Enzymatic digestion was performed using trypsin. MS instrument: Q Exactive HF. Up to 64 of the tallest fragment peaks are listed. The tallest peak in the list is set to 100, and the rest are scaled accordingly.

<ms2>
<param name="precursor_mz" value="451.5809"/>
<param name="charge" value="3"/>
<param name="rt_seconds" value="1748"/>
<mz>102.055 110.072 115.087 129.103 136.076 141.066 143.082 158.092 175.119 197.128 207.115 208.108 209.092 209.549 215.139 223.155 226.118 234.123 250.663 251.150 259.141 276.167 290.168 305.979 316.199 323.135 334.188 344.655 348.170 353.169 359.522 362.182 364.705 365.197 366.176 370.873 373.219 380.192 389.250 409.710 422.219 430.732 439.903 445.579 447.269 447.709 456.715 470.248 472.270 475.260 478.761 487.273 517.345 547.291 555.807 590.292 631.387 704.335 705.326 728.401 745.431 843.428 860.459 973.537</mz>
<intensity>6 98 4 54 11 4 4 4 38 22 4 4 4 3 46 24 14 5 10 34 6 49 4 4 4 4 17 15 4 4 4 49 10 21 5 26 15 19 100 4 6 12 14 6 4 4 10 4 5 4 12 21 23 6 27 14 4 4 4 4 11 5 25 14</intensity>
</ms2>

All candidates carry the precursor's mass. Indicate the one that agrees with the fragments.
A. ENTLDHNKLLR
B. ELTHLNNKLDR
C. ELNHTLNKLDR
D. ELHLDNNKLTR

Option D. Matched b and y ions stand at 1 for A, 2 for B, 2 for C and 14 for D.

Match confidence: firm, 99%
Annotation:
102.055 a1
110.072 H immonium
158.092 y1-NH3
175.119 y1
215.139 a2
223.155 internal-LH-CO
250.663 y4-NH3^2
251.150 internal-LH
259.141 y2-NH3
276.167 y2
316.199 y5^2
362.182 b3-H2O
364.705 y6-NH3^2
366.176 internal-HLD
370.873 y9^3
373.219 y6^2
380.192 b3
389.250 y3
422.219 y7-NH3^2
430.732 y7^2
445.579 prec-H2O^3
478.761 y8-NH3^2
487.273 y8^2
517.345 y4
547.291 y9-NH3^2
555.807 y9^2
590.292 b5-H2O
631.387 y5
704.335 b6-H2O
705.326 b6-NH3
728.401 y6-NH3
745.431 y6
843.428 y7-NH3
860.459 y7
973.537 y8